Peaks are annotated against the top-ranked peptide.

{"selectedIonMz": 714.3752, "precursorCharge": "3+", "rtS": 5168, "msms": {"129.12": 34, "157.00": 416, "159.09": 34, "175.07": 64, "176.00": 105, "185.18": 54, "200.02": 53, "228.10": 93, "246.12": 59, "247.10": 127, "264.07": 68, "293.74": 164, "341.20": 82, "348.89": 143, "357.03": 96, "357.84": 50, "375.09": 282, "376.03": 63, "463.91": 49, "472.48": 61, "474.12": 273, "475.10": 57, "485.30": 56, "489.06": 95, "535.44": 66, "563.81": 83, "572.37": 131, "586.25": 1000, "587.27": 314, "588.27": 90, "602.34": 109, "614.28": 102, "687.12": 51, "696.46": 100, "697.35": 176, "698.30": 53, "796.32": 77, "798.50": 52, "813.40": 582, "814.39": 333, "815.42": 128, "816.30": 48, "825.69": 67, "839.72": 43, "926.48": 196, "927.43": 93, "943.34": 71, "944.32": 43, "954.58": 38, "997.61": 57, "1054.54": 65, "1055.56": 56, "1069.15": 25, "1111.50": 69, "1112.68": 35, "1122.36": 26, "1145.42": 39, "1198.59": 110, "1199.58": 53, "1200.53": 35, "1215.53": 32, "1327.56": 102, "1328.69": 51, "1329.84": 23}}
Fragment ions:
- b8, 813.40
- y7, 814.39
- y8-NH3 or y17-H2O++, 926.48
- y10++, 572.37
- y7 13C, 815.42
- b12, 1198.59
- b13, 1327.56
- y5, 614.28
- b7++, 357.03
- y8, 943.34
- b11++, 535.44
- y9-H2O, 1054.54
- b12 13C, 1199.58
- y8 13C, 944.32
Likeliest peptide: AAEVVKNTNAAEESLPEIQK [good, 90%]
Mods: none
Formula: C91H153N25O34
Theoretical neutral mass: 2140.1012 Da
Precursor mass error: +1.2 ppm
Share of listed intensity explained: 28%
Cleavages seen: 7 of 19
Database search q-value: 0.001
From protein: Structural maintenance of chromosomes protein 4 (SMC4, Q9NTJ3)
Residues the ladder does not order: A1-N7, N9-A10, S14-L15, P16-K20

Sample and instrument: Species: Homo sapiens. NP-40 lysis, pre-clearing, GFP-Trap nanobody pull-down, on-bead trypsin/LysC digestion, C18 StageTip desalting; nanoLC (50 cm C18, 100 min gradient) on Orbitrap Fusion, Orbitrap MS1 at 120,000, HCD MS2 in ion trap. Sample conditions: strain: MDA-MB-231; material: cell lysate; treatment: plated on fibrillar type I collagen; time: 90 min on collagen; extract: anti-GFP immunoprecipitation (GFP-Trap), on-bead digest. Enzymatic digestion was performed using trypsin. Fragmentation by HCD; spectra measured on Orbitrap Fusion. Fragments were measured at unit resolution, so match them within 0.5 m/z.